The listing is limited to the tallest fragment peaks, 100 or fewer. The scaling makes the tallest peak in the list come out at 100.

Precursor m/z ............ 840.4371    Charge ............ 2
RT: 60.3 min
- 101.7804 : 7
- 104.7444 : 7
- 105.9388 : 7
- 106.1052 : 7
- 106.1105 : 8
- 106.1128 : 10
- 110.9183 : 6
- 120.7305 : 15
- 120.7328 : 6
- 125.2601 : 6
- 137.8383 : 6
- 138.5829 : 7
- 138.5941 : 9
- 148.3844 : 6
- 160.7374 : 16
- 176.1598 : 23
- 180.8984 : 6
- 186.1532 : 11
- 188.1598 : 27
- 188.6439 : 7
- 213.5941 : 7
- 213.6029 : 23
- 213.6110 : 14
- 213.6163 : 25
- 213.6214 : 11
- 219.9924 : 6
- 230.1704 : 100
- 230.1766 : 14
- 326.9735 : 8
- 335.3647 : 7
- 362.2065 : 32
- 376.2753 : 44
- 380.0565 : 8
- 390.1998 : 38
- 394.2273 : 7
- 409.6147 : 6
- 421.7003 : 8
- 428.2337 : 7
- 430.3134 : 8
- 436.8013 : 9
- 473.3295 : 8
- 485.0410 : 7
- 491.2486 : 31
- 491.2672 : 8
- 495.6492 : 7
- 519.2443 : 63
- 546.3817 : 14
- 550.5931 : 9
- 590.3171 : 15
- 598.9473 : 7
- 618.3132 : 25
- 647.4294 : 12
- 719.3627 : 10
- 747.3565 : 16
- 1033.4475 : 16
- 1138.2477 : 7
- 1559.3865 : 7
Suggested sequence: (+229.16)-C(+57.02)EVEGNDTGIK(+229.16) (confidence 99%)
Theoretical neutral mass: 1678.8602 Da
Mass error: -0.3 ppm
Matched intensity: 49%
Bond coverage: 7 of 10
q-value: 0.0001
Protein match: DNA replication licensing factor Mcm6 (Mcm6, Q9V461)
Protein positions: 729-739
Organism: Drosophila melanogaster
Neutral mass: 1678.860 Da
Matched peaks:
m/z 230.1704: cleaved tag
m/z 362.2065: a1
m/z 376.2753: y1
m/z 390.1998: b1
m/z 491.2486: a2
m/z 519.2443: b2
m/z 546.3817: y3
m/z 590.3171: a3
m/z 618.3132: b3
m/z 647.4294: y4
m/z 719.3627: a4
m/z 747.3565: b4
m/z 1033.4475: b7

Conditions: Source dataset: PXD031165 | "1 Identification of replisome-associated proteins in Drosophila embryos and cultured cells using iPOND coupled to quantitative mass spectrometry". Sample source (organism): Drosophila melanogaster. Sample details: material: whole embryos; time: 3-5 h after egg laying (post-MZT); extract: iPOND streptavidin pull-down of EdU-labelled nascent chromatin; multiplexed conditions: EdU pulse and thymidine chase replicates. Proteolysis: trypsin. Frag. method: HCD.